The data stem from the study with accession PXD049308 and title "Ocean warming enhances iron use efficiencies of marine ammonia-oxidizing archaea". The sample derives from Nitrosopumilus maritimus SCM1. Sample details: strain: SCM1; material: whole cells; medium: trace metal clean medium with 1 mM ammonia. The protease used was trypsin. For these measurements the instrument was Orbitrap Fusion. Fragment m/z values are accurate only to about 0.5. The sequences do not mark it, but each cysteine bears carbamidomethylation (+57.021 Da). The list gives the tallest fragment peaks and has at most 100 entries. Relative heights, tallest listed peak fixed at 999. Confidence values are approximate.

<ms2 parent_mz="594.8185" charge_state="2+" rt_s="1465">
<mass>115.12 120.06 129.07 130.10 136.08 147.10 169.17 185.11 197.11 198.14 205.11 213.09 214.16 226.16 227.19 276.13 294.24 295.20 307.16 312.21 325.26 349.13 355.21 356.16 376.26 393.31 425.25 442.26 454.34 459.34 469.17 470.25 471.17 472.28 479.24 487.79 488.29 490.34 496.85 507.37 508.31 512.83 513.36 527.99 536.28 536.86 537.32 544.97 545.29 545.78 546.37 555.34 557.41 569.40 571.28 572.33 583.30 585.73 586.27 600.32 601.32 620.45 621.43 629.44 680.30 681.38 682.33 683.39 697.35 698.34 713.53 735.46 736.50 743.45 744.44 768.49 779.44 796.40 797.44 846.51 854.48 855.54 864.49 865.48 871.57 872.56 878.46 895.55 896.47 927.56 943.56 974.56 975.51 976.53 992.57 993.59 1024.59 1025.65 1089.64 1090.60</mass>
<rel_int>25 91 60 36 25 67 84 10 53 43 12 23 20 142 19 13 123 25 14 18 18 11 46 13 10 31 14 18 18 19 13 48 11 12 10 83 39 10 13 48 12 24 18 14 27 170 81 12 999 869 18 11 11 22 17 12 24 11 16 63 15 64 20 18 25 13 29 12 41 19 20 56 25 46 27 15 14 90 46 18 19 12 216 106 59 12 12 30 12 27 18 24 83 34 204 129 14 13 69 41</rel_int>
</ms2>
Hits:
- VPQEDLNVFK: almost certain, 99%
Chemical formula: C54H85N13O17 | Precursor error: +3.2 ppm | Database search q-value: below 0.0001 | Observed mass: 1187.622 Da | Residues whose order the peaks leave open: none
Peaks accounted for: 545.29 y9(2+), 864.49 y7, 992.57 y8, 993.59 y8 isotope, 294.24 y2, 865.48 y7 isotope, 120.06 imm F, 796.40 b7, 169.17 a2, 487.79 y8-H2O(2+), 975.51 y8-NH3, 1089.64 y9, 147.10 y1, 620.45 y5, 129.07 y1-H2O, 735.46 y6, 197.11 b2, 507.37 y4, 797.44 b7 isotope, 1090.60 y9 isotope, 976.53 y8-NH3 isotope, 393.31 y3, 895.55 b8, 682.33 b6, 736.50 y6 isotope, 974.56 y8-H2O, 569.40 b5, 621.43 y5 isotope, 683.39 b6 isotope, 896.47 b8 isotope, 508.31 y4 isotope